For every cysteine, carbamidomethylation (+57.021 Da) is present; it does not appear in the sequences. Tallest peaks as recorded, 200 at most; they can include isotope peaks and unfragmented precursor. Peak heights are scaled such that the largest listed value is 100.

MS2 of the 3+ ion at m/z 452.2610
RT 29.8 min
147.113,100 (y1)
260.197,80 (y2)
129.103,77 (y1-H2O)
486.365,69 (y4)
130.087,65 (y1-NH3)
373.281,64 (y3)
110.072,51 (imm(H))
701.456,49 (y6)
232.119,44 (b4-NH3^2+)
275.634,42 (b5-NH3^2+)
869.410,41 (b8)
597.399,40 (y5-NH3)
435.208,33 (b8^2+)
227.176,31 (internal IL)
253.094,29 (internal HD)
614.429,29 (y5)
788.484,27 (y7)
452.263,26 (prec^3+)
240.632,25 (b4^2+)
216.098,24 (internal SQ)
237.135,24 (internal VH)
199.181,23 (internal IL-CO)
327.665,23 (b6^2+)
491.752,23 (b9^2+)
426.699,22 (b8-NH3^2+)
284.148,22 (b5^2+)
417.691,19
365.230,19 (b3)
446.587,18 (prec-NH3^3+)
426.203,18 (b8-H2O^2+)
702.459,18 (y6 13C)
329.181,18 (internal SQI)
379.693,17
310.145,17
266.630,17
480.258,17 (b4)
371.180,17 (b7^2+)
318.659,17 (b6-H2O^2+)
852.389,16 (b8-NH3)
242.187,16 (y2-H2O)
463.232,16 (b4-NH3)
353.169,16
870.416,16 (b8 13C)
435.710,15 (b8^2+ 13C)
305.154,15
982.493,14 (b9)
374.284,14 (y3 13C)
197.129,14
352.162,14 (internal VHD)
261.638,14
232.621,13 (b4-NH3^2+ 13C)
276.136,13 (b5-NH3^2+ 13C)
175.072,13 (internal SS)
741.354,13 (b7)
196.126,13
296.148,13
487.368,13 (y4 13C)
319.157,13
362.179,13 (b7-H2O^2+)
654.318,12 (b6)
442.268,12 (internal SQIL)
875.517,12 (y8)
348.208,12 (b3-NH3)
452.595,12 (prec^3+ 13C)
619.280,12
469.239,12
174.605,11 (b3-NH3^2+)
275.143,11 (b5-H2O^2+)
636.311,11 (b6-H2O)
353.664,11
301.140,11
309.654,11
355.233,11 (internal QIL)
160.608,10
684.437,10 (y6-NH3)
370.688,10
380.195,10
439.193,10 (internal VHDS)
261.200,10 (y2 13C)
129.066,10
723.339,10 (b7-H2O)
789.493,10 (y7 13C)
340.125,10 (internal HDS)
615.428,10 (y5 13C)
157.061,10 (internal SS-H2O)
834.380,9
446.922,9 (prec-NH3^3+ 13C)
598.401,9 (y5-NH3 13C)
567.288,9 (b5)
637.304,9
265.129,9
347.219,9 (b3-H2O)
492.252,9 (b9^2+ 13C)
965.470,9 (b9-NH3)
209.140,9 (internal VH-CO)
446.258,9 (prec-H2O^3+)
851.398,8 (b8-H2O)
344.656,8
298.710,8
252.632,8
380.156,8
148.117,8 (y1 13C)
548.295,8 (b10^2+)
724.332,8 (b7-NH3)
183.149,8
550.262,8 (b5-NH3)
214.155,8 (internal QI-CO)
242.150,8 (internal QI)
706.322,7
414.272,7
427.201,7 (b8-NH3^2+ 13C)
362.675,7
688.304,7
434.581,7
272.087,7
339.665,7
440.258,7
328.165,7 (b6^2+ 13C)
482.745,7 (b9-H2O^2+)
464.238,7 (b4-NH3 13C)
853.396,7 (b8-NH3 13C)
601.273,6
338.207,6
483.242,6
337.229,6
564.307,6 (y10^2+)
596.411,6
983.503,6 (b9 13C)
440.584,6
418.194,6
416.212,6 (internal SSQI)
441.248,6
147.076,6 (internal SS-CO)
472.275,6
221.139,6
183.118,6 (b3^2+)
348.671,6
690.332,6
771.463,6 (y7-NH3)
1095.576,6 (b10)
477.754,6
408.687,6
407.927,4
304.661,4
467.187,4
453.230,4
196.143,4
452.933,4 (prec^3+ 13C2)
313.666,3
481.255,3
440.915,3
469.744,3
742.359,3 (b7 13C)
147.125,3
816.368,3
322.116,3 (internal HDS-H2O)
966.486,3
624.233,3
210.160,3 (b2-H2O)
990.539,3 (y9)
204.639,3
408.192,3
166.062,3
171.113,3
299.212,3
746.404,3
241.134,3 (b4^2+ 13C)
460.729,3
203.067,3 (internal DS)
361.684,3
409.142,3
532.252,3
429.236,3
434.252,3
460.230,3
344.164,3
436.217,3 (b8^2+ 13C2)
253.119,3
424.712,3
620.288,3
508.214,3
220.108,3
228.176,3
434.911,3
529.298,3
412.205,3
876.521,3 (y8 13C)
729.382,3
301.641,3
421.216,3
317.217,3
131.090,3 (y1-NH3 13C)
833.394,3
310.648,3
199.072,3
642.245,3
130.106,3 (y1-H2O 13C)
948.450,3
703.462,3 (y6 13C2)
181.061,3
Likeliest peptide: KVHDSSSQILLK
Est. probability: 99%
Mods: none
Molecular formula: C59H103N17O19
Explained intensity: 75%
Backbone bonds with an ion: 10 of 11
Source protein: Cation channel sperm-associated protein 4 (CATSPER4, Q7RTX7)
Position in protein: 455-466
Species: Homo sapiens
Residues the ladder does not order: K1-V2

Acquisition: Species: Homo sapiens. Fragmented by HCD.